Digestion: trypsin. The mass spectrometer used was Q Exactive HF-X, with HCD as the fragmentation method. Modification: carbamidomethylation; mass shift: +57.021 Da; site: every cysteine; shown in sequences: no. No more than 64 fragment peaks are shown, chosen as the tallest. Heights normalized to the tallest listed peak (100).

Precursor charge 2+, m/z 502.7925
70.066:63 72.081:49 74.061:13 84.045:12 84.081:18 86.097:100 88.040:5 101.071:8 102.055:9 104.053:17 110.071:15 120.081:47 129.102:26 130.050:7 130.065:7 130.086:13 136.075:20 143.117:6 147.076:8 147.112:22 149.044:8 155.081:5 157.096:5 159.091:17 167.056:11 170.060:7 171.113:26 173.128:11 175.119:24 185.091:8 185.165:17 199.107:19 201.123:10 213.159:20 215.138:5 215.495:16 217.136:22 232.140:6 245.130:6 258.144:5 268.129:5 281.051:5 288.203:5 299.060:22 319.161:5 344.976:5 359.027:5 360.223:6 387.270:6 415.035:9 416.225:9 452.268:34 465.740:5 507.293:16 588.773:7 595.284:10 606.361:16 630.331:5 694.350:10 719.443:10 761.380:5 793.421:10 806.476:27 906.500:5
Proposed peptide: TPSLVFGGVK (confidence 99%)
Precursor error: +0.2 ppm
Share of listed intensity explained: 61%
Bond coverage: 7 of 9
Observed mass: 1003.570 Da
Residues the ladder does not order: G7-V9
Peak labels: {"immonium P": 70.066, "immonium V": 72.081, "a1": 74.061, "immonium K-NH3": 84.081, "immonium L/I": 86.097, "immonium F": 120.081, "y1-H2O": 129.102, "y1-NH3": 130.086, "y1": 147.112, "int. GV": 157.096, "a2": 171.113, "int. SL-CO": 173.128, "int. PS": 185.091, "int. LV-CO": 185.165, "b2": 199.107, "int. SL": 201.123, "int. LV": 213.159, "a3": 258.144, "b3-H2O": 268.129, "y4": 360.223, "y9^2": 452.268, "y5": 507.293, "y6": 606.361, "y7": 719.443, "y8": 806.476}